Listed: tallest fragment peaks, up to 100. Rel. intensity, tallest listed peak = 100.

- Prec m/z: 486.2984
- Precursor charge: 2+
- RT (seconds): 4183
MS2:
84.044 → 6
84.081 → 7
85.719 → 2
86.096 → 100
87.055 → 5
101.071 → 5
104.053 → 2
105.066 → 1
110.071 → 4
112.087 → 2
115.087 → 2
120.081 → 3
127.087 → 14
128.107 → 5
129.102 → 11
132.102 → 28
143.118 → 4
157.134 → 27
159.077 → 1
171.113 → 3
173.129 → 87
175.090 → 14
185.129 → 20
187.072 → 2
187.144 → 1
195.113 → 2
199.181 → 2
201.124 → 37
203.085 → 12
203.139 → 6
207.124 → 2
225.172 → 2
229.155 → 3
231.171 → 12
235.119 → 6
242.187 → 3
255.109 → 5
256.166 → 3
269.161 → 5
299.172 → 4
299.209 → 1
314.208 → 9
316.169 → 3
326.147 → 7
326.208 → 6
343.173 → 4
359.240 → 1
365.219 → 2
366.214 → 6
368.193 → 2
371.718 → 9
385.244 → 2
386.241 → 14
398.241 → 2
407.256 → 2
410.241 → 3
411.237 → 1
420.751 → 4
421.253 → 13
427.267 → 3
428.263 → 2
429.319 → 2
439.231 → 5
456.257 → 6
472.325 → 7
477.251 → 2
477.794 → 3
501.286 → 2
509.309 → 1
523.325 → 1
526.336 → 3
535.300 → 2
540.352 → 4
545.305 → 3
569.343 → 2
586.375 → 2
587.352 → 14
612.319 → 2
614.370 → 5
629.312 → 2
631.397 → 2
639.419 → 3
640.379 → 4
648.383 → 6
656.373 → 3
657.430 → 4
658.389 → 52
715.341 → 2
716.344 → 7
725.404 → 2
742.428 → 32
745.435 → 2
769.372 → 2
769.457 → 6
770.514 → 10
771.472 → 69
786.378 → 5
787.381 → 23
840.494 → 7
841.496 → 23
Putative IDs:
* SIIADRIAL (99%)
Modifications: none; Elemental formula: C43H78N12O13; Theoretical neutral mass: 970.5811 Da; Precursor mass error: +1.1 ppm; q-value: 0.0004; Taxon: Homo sapiens; Observed mass: 970.582 Da; Stretches of unproven order: S1-I2
Matched peaks:
- Imm-L/I, 86.096
- Imm-R-NH3, 112.087
- y1, 132.102
- internal AD-CO, 159.077
- a2, 173.129
- y2-H2O, 185.129
- internal AD, 187.072
- b2, 201.124
- y2, 203.139
- b3, 314.208
- internal ADR, 343.173
- b4, 385.244
- y7++, 386.241
- b8++, 420.751
- internal IADR, 456.257
- y4, 472.325
- y5-H2O, 569.343
- y5, 587.352
- y6-H2O, 640.379
- b6, 656.373
- y6, 658.389
- b7, 769.457
- y7, 771.472
- b8, 840.494
Looks chimeric with: AMIKGLQVL [z=2] - b2 203.085, y2 231.171, b3 316.169, b5 501.286, b6 614.370, y6 657.430, b7 742.428, y7 770.514, b8 841.496

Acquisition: Species of origin: Homo sapiens. Conditions of this sample: run type: fraction series; strain: SK-N-MC expressing HLA-A*02:01; material: cells; health: Ewing sarcoma; treatment: interferon gamma; dose: 100 IU/mL; time: 24 h; extract: HLA class I peptides (bb7.2 immunoprecipitation); fraction: 4. The analysis was done without digesting the sample with a protease. Mass spectrometer Orbitrap Fusion, fragmentation HCD.